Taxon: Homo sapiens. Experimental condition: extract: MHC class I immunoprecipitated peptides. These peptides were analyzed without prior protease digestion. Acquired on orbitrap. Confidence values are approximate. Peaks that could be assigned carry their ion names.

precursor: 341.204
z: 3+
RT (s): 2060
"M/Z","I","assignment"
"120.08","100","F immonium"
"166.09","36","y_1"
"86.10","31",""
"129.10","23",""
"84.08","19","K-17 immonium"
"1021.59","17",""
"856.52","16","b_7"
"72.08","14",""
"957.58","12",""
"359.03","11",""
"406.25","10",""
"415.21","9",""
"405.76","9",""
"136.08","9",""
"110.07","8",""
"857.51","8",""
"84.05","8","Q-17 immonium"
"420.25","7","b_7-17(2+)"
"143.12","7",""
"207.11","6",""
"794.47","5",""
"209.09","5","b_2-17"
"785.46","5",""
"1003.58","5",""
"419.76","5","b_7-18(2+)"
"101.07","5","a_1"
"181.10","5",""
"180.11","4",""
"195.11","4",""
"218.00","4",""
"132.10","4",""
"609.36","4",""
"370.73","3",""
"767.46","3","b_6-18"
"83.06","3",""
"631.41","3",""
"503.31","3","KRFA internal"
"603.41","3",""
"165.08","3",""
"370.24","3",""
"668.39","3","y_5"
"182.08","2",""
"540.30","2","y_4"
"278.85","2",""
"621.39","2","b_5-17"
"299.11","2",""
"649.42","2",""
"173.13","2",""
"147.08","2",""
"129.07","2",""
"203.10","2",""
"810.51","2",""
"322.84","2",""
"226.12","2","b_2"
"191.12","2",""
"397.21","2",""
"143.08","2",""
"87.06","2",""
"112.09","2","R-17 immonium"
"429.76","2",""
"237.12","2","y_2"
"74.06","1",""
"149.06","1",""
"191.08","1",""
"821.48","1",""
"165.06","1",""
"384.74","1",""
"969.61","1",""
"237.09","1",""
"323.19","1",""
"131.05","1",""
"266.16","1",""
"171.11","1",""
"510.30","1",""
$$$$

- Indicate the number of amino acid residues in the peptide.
  Residue count: 8.

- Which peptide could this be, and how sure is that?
  QPKKRFAF (0.98)

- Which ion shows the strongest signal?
  m/z 120.08 is labelled F immonium, which refers to the immonium ion of phenylalanine.

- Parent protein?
  Tubulin-specific chaperone C (TBCC, Q15814), residues 132 to 139.

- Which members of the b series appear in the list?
  b2 and b7.